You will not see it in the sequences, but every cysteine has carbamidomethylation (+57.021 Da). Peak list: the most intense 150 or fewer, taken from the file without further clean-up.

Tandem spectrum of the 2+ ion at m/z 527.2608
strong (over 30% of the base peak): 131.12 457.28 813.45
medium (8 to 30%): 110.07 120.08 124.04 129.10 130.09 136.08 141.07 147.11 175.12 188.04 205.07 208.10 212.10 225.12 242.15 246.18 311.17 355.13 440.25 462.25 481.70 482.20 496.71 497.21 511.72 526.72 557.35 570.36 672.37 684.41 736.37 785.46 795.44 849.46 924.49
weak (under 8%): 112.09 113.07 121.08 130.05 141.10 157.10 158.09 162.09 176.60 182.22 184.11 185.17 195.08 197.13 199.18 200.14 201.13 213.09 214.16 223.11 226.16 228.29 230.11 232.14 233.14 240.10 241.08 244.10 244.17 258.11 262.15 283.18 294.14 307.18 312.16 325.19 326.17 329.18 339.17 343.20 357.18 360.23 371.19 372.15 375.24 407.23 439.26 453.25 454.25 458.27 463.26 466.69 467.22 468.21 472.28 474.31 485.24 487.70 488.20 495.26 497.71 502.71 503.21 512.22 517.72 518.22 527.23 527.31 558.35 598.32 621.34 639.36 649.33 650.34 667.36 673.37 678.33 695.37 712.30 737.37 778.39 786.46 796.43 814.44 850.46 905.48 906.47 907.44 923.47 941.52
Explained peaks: 457.28 is y4-NH3, 785.46 is y7-CH4SO, 311.17 is y5++, 205.07 is b2, 672.37 is y6-CH4SO, 736.37 is y6, 175.12 is y1, 557.35 is y5-CH4SO, 849.46 is y7, 141.07 is b2-CH4SO, 375.24 is y3, 262.15 is y2, 474.31 is y4, 786.46 is y7-CH4SO isotope, 621.34 is y5, 850.46 is y7 isotope, 158.09 is y1-NH3, 673.37 is y6-CH4SO isotope, 112.09 is imm. R-NH3, 737.37 is y6 isotope, 558.35 is y5-CH4SO isotope, 495.26 is precursor-CH4SO++
Peptide call: GM[Oxidation]LDM[Oxidation]VISR (0.99)
PTMs: oxidation on M2 and oxidation on M5; Formula: C42H76N12O15S2; Theoretical neutral mass: 1052.4995 Da; Mass error: +7.2 ppm; Backbone bonds with an ion: 7 of 8; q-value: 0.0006; Taxon: Bombyx mori; Observed mass: 1052.507 Da
Probably co-isolated: LQENLPNVK, charge 2, m/z 527.80; its peaks: 147.11 is y1, 242.15 is b2, 246.18 is y2, 360.23 is y3, 371.19 is b3, 485.24 is b4, 570.36 is y5, 598.32 is b5, 684.41 is y6, 813.45 is y7, 941.52 is y8

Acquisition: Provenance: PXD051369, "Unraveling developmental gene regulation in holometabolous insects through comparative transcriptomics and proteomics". Origin (species): Bombyx mori. Sample conditions: material: whole animal; time: egg, freshly laid (white); stage: egg. Proteins were digested with trypsin. Peptides were fragmented with HCD and the spectra were recorded on Orbitrap Exploris 480.